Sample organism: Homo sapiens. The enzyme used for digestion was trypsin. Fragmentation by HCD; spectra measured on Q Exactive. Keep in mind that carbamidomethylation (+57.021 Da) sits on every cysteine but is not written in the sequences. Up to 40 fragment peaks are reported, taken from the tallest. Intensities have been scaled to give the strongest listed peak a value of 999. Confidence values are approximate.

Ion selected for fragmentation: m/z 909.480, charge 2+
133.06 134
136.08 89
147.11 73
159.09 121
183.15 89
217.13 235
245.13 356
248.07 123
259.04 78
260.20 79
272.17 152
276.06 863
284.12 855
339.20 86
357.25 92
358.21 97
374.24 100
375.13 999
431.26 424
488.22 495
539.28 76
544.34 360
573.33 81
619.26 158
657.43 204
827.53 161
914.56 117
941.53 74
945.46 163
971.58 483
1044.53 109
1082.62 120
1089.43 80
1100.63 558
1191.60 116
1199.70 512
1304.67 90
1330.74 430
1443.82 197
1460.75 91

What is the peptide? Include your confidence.
DCVLMVEGSGLLLGNLK
Chance of being right: 99%

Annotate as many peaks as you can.
b3+ at 375.13, b2+ at 276.06, y11+ at 1100.63, y12+ at 1199.70, b4+ at 488.22, y10+ at 971.58, y13+ at 1330.74, y4+ at 431.26, y5+ at 544.34, y6+ at 657.43, y14+ at 1443.82, y8+ at 827.53, b5+ at 619.26, a2+ at 248.07, y11-H2O+ at 1082.62, y9+ at 914.56, y3+ at 374.24, y2+ at 260.20, y1+ at 147.11
Another precursor seems to contribute: YLCGAHSDGQLQEGSPIQAWQLFVNEESTIPR [z=4] - y2+ at 272.17, y5+ at 573.33, y8+ at 945.46, y9+ at 1044.53, b10+ at 1089.43, y10+ at 1191.60, y11+ at 1304.67